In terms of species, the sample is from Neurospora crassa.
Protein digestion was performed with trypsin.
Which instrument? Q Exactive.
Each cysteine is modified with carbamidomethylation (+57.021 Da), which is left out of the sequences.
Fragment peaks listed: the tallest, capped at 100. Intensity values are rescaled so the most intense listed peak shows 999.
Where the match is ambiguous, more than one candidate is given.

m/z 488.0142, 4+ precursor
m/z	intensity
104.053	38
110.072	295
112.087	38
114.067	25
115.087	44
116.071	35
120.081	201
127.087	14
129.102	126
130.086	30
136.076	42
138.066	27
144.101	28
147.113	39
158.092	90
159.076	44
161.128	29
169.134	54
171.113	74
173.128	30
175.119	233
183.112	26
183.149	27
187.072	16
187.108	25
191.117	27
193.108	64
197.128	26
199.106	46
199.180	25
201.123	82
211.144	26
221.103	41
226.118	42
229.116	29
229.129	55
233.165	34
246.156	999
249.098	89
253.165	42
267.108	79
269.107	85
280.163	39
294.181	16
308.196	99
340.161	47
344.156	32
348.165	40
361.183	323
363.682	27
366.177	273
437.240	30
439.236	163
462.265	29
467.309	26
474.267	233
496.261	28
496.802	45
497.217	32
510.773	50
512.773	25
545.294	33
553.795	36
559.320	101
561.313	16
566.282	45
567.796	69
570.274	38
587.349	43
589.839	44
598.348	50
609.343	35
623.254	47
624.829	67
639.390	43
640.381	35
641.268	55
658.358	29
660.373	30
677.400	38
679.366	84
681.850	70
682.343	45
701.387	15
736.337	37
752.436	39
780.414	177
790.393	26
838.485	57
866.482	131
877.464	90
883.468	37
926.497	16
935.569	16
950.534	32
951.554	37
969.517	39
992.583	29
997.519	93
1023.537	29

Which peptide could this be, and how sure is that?
VEHMGSLLRPQNLLDAR
Match probability: 0.99

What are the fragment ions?
104.053 (immonium M), 110.072 (immonium H), 112.087 (immonium R-17), 158.092 (y1-17), 159.076 (internal-DA-28), 175.119 (y1), 187.072 (internal-DA), 201.123 (a2), 226.118 (internal-PQ), 229.116 (b2), 229.129 (y2-17), 246.156 (y2), 249.098 (internal-EH-18), 267.108 (internal-EH), 269.107 (internal-HM), 294.181 (y5^2), 340.161 (internal-PQN), 344.156 (y3-17), 348.165 (b3-18), 361.183 (y3), 366.177 (b3), 474.267 (y4), 496.261 (internal-RPQN), 497.217 (b4), 587.349 (y5), 589.839 (y10-17^2), 598.348 (y10^2), 623.254 (b6-18), 624.829 (b11^2), 641.268 (b6), 681.850 (b12^2), 701.387 (y6), 736.337 (b7-18), 926.497 (y8), 1023.537 (b9)